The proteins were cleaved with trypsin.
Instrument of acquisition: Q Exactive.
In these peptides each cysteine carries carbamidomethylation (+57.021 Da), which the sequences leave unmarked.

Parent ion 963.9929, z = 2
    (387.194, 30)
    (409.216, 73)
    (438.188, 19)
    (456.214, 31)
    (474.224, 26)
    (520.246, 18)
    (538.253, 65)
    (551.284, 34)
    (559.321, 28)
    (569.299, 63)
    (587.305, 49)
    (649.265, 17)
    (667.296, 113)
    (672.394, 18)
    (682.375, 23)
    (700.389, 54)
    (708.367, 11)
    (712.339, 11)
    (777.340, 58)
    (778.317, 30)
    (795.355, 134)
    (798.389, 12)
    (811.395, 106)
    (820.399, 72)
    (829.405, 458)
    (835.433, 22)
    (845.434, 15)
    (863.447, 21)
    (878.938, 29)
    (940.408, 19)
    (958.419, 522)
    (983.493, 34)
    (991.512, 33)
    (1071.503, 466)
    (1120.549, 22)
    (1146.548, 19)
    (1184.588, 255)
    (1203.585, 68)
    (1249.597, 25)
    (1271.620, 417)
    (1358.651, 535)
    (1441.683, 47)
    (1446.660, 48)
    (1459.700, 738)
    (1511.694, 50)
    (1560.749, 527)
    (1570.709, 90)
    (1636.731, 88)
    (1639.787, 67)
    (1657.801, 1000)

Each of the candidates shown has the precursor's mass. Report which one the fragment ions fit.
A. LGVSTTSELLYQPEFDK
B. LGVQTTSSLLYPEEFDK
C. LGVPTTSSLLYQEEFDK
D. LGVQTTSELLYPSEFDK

Option: C; peptide: LGVPTTSSLLYQEEFDK. b and y ions matched to peaks: 5 for A, 6 for B, 13 for C and 5 for D.

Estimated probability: 99%
Fragment assignments: {"internal PTTSS": 474.22, "y4-H2O": 520.25, "y4": 538.25, "internal PTTSSL": 587.31, "y5": 667.30, "y6-H2O": 777.34, "y6": 795.36, "y14-H2O++": 820.40, "y14++": 829.41, "y15++": 878.94, "y7-H2O": 940.41, "y7": 958.42, "y8": 1071.50, "y9": 1184.59, "y10": 1271.62, "y11": 1358.65, "y12-H2O": 1441.68, "y12": 1459.70, "y13": 1560.75, "y14-H2O": 1639.79, "y14": 1657.80}